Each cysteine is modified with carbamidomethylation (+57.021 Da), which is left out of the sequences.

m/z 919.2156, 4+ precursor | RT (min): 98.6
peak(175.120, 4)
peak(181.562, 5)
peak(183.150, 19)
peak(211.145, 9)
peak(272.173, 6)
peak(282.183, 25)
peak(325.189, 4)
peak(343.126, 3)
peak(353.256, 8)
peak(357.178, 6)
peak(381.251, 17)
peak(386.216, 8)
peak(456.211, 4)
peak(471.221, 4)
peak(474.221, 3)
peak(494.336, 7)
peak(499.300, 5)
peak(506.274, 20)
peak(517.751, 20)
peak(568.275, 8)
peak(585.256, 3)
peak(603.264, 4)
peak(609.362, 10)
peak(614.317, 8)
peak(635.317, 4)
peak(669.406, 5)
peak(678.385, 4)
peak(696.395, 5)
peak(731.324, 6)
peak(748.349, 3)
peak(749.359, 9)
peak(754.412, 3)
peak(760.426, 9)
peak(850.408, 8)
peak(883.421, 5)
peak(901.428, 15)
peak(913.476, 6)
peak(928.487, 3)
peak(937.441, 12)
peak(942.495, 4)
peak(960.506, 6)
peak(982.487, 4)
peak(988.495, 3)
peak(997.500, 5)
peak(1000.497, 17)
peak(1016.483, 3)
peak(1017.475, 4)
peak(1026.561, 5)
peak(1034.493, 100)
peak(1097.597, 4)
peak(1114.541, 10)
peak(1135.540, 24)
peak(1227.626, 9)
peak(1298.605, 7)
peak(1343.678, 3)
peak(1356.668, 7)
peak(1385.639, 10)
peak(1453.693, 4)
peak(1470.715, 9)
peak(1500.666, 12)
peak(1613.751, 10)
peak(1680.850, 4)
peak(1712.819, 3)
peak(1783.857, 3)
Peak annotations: 175.120 [y(1)], 183.150 [internal-PI-CO], 211.145 [internal-PI], 282.183 [internal-PIA], 325.189 [internal-NPI], 343.126 [b(4)-NH3], 357.178 [internal-NLE], 381.251 [internal-PIAV], 456.211 [b(5)-NH3], 471.221 [internal-NLEN], 494.336 [internal-PIAVL], 506.274 [y(4)], 517.751 [y(9)^2+], 568.275 [y(10)^2+], 585.256 [b(6)-NH3], 609.362 [internal-PIAVLD], 614.317 [b(11)^2+], 635.317 [y(5)], 749.359 [y(6)], 850.408 [y(7)], 883.421 [b(8)-H2O], 937.441 [y(8)], 988.495 [y(18)-H2O^2+], 997.500 [y(18)^2+], 1016.483 [y(9)-H2O], 1017.475 [y(9)-NH3], 1034.493 [y(9)], 1135.540 [y(10)], 1227.626 [b(11)], 1298.605 [y(11)], 1356.668 [b(12)], 1385.639 [y(12)], 1453.693 [b(13)-NH3], 1470.715 [b(13)], 1500.666 [y(13)], 1613.751 [y(14)], 1680.850 [b(15)], 1712.819 [y(15)], 1783.857 [y(16)]
Leading candidate: NGSTLEQK[Carbamyl]VNLENPIPIAVLDSYTPSTNEPYAR
Estimated confidence: high, 90%
Modifications: carbamylation on K8
Theoretical neutral mass: 3672.8271 Da
Error: +1.7 ppm
Backbone bonds with an ion: 18 of 32
Protein match: Fatty acid synthase subunit beta (FAS1, P07149)
Organism: Saccharomyces cerevisiae
Precursor neutral mass: 3672.833 Da

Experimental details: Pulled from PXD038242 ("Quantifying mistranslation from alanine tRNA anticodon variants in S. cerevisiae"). Taxonomy: Saccharomyces cerevisiae. Sample conditions: material: cells; medium: medium lacking leucine and uracil. Protein digestion was performed with trypsin. The instrument in this experiment was Orbitrap Eclipse; ions were fragmented by HCD.